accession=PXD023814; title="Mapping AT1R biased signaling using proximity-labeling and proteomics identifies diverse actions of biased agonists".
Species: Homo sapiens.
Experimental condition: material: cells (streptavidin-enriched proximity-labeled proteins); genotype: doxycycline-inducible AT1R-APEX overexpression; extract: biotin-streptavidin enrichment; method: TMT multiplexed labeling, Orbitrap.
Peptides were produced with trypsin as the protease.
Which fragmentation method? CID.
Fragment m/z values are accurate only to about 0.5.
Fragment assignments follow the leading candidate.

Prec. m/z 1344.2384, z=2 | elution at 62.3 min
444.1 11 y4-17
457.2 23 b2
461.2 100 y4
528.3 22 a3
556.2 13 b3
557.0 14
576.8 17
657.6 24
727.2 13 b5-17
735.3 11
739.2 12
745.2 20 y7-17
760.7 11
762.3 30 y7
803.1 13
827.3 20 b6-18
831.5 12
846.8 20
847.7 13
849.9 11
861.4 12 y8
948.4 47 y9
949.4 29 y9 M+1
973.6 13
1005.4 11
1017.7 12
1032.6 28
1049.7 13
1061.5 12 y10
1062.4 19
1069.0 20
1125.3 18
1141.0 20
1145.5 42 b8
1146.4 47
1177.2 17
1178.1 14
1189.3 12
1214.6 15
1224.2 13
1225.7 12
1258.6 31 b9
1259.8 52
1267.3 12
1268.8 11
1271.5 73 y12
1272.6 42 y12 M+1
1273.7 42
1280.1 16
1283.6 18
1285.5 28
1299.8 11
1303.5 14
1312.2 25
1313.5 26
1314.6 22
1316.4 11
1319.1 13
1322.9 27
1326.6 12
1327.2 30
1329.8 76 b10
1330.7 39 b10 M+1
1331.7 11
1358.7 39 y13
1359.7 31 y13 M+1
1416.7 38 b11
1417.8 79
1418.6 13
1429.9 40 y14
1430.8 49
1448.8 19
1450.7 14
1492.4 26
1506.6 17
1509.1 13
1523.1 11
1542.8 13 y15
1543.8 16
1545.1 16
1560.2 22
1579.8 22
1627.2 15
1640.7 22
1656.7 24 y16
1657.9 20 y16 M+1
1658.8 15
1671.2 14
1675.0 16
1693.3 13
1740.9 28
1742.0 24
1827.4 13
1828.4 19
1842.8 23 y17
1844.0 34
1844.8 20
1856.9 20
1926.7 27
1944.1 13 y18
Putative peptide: [TMT6plex]-LNVTSTWNLASPLLSVSVDGTQR, probability 99%
PTMs: a TMT 6/10/11-plex tag on the N-terminus; Chemical formula: C115[13C]4H196N31[15N]O38; Monoisotopic mass: 2686.4493 Da; Precursor mass error: +4.8 ppm; Bond coverage: 14 of 22; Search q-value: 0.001; Source protein: Propionyl-CoA carboxylase alpha chain, mitochondrial (PCCA, P05165); Protein's organism: Homo sapiens; Order not fixed by the main ion series: L1-N2, T4-S5, P12-L13, S17-D19, G20-R23